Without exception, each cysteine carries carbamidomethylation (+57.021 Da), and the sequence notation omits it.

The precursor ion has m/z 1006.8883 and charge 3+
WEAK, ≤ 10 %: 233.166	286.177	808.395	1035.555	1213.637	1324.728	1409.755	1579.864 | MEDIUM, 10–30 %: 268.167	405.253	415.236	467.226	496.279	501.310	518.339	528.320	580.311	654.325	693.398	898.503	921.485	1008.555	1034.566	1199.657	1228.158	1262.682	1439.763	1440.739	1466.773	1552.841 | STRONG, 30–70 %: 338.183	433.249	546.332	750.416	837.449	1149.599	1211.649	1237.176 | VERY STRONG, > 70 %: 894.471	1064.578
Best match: ATLFLPPGTGPFPGIIDLFGIGSGLLEYR (high)
Explained intensity: 75%
Precursor neutral mass: 3017.643 Da
Residues the ladder does not order: A1-L3, P6-T9, G10-F12, P13-I15, G20-I21, Y28-R29
Peak annotations: 894.47 -> y8, 1064.58 -> y10, 1237.18 -> y24^2, 1211.65 -> y11, 837.45 -> y7, 750.42 -> y6, 338.18 -> y2, 546.33 -> b5, 433.25 -> b4, 268.17 -> b3-H2O, 528.32 -> b5-H2O, 496.28 -> internal-PGIID, 518.34 -> a5, 580.31 -> y4, 467.23 -> y3, 1199.66 -> b12, 1034.57 -> b11-H2O, 415.24 -> b4-H2O, 1439.76 -> y13, 405.25 -> a4, 1228.16 -> y24-H2O^2, 693.40 -> y5, 1552.84 -> y14, 898.50 -> b9, 286.18 -> b3, 1324.73 -> y12

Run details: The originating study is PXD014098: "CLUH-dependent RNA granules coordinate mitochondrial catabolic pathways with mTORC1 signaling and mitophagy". Sample from Mus musculus. Conditions of this sample: material: primary hepatocytes; genotype: liver-specific Cluh knockout. Proteolysis: trypsin. Mass spectrometer Q Exactive, fragmentation HCD.